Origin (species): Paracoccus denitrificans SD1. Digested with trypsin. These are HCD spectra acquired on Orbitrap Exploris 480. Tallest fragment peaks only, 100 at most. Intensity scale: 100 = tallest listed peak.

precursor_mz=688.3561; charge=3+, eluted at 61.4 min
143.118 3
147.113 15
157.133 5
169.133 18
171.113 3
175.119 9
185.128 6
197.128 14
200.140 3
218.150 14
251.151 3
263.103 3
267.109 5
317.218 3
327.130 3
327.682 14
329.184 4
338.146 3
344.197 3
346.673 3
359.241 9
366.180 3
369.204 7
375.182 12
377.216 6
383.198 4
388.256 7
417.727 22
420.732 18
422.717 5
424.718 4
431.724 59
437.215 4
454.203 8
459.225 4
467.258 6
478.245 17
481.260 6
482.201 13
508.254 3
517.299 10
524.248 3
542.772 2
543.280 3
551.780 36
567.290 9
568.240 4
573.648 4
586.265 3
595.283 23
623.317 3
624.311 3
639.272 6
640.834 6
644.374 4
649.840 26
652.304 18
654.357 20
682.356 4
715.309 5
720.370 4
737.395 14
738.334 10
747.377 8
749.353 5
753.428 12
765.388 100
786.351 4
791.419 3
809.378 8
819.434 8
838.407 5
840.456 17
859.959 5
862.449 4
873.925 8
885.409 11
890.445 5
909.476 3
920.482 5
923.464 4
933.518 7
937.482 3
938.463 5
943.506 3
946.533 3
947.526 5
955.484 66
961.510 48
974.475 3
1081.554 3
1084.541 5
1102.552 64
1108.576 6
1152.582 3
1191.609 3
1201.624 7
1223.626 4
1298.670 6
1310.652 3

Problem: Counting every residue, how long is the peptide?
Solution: Number of residues: 20.

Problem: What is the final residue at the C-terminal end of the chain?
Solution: Lysine, written K.

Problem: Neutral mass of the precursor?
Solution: By the relation M = (m/z − 1.00728) × 3, M is 2062.046 Da.

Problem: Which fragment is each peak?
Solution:
- 147.11: y1 +K
- 218.15: y2 +A
- 317.22: y3 +V
- 388.26: y4 +A
- 517.30: y5 +E
- 654.36: y6 +H
- 327.68: y6^2+
- 753.43: y7 +V
- 377.22: y7^2+
- 840.46: y8 +S
- 420.73: y8^2+
- 955.48: y9 +N(+0.98)
- 478.25: y9^2+
- 1102.55: y10 +F
- 551.78: y10^2+
- 1201.62: y11 +V
- 1298.67: y12 +P
- 649.84: y12^2+
- 859.96: y16^2+
- 482.20: b5
- 595.28: b6 +L
- 652.30: b7 +G
- 765.39: b8 +L
- 383.20: b8^2+
- 862.45: b9 +P
- 431.72: b9^2+
- 961.51: b10 +V
- 481.26: b10^2+
- 1108.58: b11 +F
- 838.41: b16^2+
- 873.93: b17^2+ +A
- 923.46: b18^2+ +V
- 200.14: y2-H2O
- 937.48: y9-H2O
- 938.46: y9-NH3
- 1084.54: y10-H2O
- 542.77: y10-H2O^2+
- 640.83: y12-H2O^2+
- 327.13: b4-H2O
- 747.38: b8-H2O
- 422.72: b9-H2O^2+
- 943.51: b10-H2O
- 454.20: a5
- 567.29: a6
- 624.31: a7
- 737.40: a8
- 933.52: a10
- 682.36: precursor-H2O^3+
- 143.12: int. LG-CO
- 169.13: int. PV-CO
- 171.11: int. LG
- 197.13: int. PV
- 251.15: int. HL
- 263.10: int. FN(+0.98)
- 267.11: int. EH
- 338.15: int. HEA
- 344.20: int. PVF
- 366.18: int. VHE
- 437.22: int. EHLG
- 459.23: int. PVFN(+0.98)

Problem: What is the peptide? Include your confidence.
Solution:
1. GGTEHLGLPVFN(+0.98)SVHEAVAK [very high, 99%]

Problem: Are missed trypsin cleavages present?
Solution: Zero missed sites.